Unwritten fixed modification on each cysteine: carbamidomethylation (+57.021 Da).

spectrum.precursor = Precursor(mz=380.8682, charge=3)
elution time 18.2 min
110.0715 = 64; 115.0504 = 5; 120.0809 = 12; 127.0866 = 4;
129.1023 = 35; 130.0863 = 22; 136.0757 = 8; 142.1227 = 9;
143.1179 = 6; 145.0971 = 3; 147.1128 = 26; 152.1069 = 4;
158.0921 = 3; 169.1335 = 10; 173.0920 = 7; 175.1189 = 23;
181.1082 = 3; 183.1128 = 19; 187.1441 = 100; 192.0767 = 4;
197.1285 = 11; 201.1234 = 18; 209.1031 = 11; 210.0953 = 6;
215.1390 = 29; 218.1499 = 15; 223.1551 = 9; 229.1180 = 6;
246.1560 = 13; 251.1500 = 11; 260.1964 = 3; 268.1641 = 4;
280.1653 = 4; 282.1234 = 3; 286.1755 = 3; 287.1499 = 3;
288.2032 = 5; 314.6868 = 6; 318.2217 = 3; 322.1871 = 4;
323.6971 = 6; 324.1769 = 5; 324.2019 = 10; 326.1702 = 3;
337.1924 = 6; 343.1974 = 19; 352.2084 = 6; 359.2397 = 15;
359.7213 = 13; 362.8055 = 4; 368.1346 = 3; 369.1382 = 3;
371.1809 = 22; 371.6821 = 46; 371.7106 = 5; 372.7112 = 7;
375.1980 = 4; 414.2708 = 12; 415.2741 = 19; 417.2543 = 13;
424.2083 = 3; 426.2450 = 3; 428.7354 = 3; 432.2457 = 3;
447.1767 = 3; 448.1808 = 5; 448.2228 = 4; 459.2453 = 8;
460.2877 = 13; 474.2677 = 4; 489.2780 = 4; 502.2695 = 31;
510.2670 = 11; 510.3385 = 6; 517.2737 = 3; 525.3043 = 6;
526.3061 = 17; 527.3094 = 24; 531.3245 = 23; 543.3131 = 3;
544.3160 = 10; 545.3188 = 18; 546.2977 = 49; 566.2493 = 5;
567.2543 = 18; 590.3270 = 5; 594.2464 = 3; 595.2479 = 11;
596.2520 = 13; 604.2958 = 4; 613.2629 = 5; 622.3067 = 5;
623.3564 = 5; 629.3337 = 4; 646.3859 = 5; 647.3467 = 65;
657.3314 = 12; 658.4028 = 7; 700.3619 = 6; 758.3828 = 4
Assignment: HFRPEVEAR
Confidence: 0.90
Modified residues: none | Chemical formula: C50H77N17O14 | Bonds covered: 7 of 8 | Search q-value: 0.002 | Observed mass: 1139.583 Da
Peak identities:
y1+ +R 175.1189
y2+ +A 246.1560
y3+ +E 375.1980
y4+ +V 474.2677
y6+ +PE 700.3619
y7++ +R 428.7354
y8++ +F 502.2695
b7++ 448.2228
y1-NH3+ 158.0921
b3-NH3+ 424.2083
imm H 110.0715
imm F 120.0809

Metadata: The biological source of the sample is Phaffia rhodozyma. The sample: strain: CBS 6938; genotype: wild type; material: cells; time: 12 h culture; extract: K-ε-GG ubiquitin remnant peptide enrichment. For digestion, trypsin was used. Spectra from Q Exactive HF-X, fragmentation method HCD.